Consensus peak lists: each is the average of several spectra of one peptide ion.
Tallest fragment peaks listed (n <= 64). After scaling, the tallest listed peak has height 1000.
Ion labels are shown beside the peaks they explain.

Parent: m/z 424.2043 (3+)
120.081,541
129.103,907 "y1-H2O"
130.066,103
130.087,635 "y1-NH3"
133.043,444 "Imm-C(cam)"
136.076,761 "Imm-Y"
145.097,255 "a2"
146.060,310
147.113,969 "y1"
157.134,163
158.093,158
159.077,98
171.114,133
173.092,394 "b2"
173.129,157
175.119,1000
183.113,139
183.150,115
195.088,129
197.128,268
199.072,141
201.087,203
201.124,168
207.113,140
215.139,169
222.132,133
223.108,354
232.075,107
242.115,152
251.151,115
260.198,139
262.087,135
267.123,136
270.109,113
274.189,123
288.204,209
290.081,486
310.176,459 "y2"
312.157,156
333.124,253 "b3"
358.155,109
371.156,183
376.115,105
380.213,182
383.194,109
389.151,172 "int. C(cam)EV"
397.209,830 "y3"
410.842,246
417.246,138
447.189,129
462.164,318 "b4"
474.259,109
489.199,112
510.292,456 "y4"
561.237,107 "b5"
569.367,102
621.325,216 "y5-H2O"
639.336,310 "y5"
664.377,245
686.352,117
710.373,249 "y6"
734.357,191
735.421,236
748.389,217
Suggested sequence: TAC(cam)EVAEISYK
Confidence: 99%
Could also be: n/a
Mods: carbamidomethylation on C3
Backbone bonds with an ion: 9 of 10
Protein match: DNA-binding transcriptional dual regulator CRP (crp, P0ACJ8)
Position in protein: 91-101
Taxon: Escherichia coli

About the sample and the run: The material is from Escherichia coli. Note that fragmentation was by HCD.